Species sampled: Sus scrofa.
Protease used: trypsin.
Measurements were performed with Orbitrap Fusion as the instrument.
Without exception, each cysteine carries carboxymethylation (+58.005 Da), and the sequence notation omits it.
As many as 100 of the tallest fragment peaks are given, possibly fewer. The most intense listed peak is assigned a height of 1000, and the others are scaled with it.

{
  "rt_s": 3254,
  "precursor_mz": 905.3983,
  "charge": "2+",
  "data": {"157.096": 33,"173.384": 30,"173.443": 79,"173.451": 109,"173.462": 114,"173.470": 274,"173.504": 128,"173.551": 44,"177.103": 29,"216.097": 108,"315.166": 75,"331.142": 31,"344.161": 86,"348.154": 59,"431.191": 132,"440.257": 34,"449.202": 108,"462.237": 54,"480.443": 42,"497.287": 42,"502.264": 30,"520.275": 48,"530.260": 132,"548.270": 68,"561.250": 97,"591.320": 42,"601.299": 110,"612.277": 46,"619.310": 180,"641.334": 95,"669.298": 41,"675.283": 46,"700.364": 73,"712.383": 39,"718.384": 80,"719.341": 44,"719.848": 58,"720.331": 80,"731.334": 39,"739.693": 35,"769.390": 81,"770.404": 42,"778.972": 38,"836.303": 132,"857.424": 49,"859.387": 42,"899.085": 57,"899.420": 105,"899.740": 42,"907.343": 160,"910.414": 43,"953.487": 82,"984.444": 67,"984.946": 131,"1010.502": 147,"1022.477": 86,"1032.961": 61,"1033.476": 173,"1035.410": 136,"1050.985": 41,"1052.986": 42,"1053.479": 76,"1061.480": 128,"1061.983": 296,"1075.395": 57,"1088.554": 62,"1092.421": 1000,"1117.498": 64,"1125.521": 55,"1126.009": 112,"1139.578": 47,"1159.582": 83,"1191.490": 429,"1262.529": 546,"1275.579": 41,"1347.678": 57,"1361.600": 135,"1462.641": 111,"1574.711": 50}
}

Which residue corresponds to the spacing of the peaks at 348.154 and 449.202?
Subtraction gives 101.048, which matches the residue mass of threonine (T) (101.048).

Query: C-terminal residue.
Arginine (R).

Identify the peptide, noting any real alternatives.
* SPYTVAVGQACNPGACR - 99%

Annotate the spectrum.
  157.096 a2
  348.154 b3
  431.191 b4-18
  449.202 b4
  520.275 a5
  530.260 b5-18
  548.270 b5
  561.250 y5
  601.299 b6-18
  619.310 b6
  675.283 y6
  700.364 b7-18
  718.384 b7
  836.303 y7
  907.343 y8
  1035.410 y9
  1075.395 y10-17
  1092.421 y10
  1117.498 b11-18
  1191.490 y11
  1262.529 y12
  1361.600 y13
  1462.641 y14

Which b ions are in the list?
b3, b4, b5, b6 and b7.

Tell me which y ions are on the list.
y5, y6, y7, y8, y9, y10, y11, y12, y13 and y14.

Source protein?
Filamin A (FLNA, A0A287AW81), residues 468 to 484; number of other genes with the same peptide: 16.

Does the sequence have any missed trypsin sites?
No site was missed.